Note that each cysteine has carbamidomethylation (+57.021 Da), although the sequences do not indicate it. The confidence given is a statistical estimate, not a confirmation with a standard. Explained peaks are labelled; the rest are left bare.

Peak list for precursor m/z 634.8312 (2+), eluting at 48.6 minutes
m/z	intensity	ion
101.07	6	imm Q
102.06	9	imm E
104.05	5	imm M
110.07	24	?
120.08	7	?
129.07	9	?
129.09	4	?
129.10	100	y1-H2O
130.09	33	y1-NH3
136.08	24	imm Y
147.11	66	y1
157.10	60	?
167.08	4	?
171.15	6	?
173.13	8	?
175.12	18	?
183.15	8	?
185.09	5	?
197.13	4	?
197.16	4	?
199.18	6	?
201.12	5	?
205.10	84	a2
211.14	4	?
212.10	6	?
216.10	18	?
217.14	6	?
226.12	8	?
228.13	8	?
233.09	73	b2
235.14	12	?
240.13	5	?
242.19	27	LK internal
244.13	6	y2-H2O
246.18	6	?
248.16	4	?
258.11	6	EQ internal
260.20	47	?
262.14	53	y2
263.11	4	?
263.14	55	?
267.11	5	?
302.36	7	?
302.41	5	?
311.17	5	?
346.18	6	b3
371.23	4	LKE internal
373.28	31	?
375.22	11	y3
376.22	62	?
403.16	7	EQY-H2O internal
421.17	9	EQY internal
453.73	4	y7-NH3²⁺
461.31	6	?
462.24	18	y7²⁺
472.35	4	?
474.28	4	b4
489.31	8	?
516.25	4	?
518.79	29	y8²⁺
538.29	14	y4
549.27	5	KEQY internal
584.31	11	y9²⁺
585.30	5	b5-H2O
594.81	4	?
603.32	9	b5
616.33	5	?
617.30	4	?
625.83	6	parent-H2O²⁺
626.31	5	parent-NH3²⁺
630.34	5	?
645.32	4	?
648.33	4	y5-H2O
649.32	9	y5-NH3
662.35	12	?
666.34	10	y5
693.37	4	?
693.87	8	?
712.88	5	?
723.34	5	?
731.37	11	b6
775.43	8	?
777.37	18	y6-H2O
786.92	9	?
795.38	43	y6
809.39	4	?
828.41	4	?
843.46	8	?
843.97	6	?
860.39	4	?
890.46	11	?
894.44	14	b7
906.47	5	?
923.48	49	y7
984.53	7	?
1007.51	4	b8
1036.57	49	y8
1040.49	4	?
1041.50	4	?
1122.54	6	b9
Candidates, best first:
1) TMLKEQYIDK, probability 99%
Mods: none
Formula: C56H93N13O18S
Theoretical neutral mass: 1267.6482 Da
Backbone bonds with an ion: 9 of 9
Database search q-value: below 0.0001
Precursor neutral mass: 1267.648 Da
Order not shown by the fragments: none

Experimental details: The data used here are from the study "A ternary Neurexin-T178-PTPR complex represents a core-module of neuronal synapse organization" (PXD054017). The study covers Mus musculus and Rattus norvegicus. Conditions of this sample: material: brain membrane fraction; treatment: none (input membranes); method: Q Exactive HF-X, HCD top25. The proteins had been digested by trypsin. The fragments were produced by HCD.